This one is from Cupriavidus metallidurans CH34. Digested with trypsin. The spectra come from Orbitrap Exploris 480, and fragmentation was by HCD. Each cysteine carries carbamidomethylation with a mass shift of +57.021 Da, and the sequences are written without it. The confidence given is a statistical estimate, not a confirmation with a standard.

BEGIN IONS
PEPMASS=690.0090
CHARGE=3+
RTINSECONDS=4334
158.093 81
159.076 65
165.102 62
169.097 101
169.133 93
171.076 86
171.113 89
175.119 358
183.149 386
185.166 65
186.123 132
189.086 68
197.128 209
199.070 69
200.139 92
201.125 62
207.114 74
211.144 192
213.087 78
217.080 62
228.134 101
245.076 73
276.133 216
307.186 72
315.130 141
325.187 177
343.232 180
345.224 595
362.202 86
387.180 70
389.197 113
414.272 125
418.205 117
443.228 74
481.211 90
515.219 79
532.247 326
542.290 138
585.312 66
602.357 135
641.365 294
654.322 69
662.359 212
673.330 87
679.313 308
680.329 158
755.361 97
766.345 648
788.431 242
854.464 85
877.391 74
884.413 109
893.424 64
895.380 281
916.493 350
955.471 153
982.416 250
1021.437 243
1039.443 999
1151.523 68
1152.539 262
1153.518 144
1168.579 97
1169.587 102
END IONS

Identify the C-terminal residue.
R (arginine).

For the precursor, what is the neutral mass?
(m/z − 1.00728) × 3 = 2067.005 Da.

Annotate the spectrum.
158.093,y1-NH3
171.113,int. IG
175.119,y1
186.123,int. KG
189.086,int. SE-CO
199.070,int. SE-H2O
200.139,int. QV-CO
211.144,b2-NH3
217.080,int. SE
228.134,int. QV
276.133,int. FQ
315.130,int. GEQ
418.205,y3
443.228,int. KGEQ
515.219,y4-NH3
532.247,y4
542.290,b5
641.365,b6
679.313,y5
755.361,y13-NH3(2+)
766.345,y6
788.431,b7
877.391,y7-H2O
895.380,y7
916.493,b8
982.416,y8
1021.437,y9-H2O
1039.443,y9
1152.539,y10

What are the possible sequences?
* VKGEQVFQIGSESFNNER - 0.99